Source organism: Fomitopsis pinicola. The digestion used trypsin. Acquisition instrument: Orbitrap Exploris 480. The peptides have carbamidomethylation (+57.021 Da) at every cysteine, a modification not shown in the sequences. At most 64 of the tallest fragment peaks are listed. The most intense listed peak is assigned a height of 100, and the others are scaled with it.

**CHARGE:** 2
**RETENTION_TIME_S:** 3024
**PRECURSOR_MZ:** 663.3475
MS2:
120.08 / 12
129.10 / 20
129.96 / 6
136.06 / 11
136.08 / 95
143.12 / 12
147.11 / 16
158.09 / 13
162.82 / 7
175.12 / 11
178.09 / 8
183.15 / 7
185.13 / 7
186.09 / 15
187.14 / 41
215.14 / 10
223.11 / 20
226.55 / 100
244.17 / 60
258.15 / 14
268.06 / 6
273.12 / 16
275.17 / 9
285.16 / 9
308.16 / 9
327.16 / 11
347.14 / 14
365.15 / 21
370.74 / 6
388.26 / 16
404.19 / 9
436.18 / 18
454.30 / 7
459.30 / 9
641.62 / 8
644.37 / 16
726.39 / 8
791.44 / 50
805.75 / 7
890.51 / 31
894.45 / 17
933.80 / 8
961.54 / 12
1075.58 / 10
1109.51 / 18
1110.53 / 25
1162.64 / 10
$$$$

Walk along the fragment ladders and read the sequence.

Neutral precursor mass: 1324.680 Da, from m/z 663.3475 at charge 2+.

In the y series, reading runs from the C-terminus and begins at water plus a proton (19.018):
y1 147.11: +128.09 = K
y2 275.17: +128.06 = Q
y3 388.26: +113.09 = L/I
y4 459.30: +71.04 = A
y6 644.37: +185.07 = maybe A + N, or G + Q; order not shown
y7 791.44: +147.07 = F
y8 890.51: +99.07 = V
y9 961.54: +71.03 = A
y10 1075.58: +114.04 = N
Gap between the last y ion and the whole peptide (MH+): 250.11 = maybe S + Y; order not shown

b ions read from the N-terminal end; the starting point is a proton (1.007):
b? 365.15: +364.14 = a gap that this step does not resolve
b? 436.18: +71.03 = A

These singly charged ions give only part of the sequence: [gap 250.11]NAVF[gap 185.07]ALQK. Any L could be I.

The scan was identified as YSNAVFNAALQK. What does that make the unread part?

YS accounts for the 250.11 gap (calc. 250.095).
NA accounts for the 185.07 gap (calc. 185.080).
The whole peptide comes to 1324.678 Da, against 1324.680 measured.

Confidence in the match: 0.99
Assigned peaks: y1 = 147.11, y2 = 275.17, y3 = 388.26, y4 = 459.30, y6 = 644.37, y7 = 791.44, y8 = 890.51, y9 = 961.54, y10 = 1075.58, y11 = 1162.64, b3 = 365.15, b4 = 436.18, y1-H2O = 129.10, y2-NH3 = 258.15, b3-H2O = 347.14, a2 = 223.11, int(NA-CO) = 158.09, int(AL) = 185.13, int(NA) = 186.09, int(SNA) = 273.12, int(NAV) = 285.16, int(FNAA) = 404.19, immonium F = 120.08, immonium Y = 136.08